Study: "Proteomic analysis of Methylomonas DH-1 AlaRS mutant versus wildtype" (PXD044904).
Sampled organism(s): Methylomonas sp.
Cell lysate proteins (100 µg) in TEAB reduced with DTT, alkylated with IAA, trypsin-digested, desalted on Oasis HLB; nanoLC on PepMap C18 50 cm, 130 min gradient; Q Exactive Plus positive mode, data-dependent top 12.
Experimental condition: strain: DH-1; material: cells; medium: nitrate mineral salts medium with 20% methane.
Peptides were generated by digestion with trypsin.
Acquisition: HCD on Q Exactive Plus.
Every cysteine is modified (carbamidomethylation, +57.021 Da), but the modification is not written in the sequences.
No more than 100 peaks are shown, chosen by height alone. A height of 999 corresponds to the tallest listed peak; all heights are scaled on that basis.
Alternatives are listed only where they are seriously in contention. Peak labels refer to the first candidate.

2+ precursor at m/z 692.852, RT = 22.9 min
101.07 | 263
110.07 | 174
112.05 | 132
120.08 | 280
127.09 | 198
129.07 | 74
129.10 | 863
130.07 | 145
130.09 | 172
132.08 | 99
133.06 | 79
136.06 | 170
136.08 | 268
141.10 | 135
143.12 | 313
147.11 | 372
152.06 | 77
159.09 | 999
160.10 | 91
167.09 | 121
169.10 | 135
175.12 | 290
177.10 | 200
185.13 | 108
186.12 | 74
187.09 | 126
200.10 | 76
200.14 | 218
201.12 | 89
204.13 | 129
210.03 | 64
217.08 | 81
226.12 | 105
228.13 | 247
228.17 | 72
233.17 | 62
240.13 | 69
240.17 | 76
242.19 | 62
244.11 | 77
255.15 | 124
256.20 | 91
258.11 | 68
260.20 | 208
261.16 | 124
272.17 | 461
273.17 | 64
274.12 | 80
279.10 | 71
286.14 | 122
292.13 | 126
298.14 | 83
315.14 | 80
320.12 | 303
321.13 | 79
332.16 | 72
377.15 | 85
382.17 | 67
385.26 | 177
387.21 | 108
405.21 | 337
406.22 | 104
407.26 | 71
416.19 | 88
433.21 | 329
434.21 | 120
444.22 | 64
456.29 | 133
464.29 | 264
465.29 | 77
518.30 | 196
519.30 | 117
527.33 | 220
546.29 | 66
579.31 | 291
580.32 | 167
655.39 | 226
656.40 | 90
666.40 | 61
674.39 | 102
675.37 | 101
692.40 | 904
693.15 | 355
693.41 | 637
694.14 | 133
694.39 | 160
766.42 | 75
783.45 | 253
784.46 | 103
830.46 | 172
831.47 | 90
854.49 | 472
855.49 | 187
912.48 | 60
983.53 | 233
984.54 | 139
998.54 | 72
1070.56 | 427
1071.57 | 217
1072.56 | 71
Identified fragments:
* 175.12 = y1 +R
* 272.17 = y2 +P
* 385.26 = y3 +L
* 456.29 = y4 +A
* 527.33 = y5 +A
* 655.39 = y6 +Q
* 783.45 = y7 +Q
* 854.49 = y8 +A
* 983.53 = y9 +E
* 1070.56 = y10 +S
* 129.07 = b2 +AG
* 315.14 = b3 +W
* 255.15 = y2-NH3
* 766.42 = y7-NH3
* 101.07 = a2
* 159.09 = immonium W
* 160.10 = immonium W 13C
* 273.17 = y2 13C
* 656.40 = y6 13C
* 784.46 = y7 13C
* 855.49 = y8 13C
* 984.54 = y9 13C
* 1071.57 = y10 13C
Peptide call: AGWSEAQQAALPR
Conf.: very strong
PTMs: none
Chemical formula: C60H93N19O19
Backbone bonds with an ion: 11 of 12
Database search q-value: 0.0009
Order not shown by the fragments: A1-G2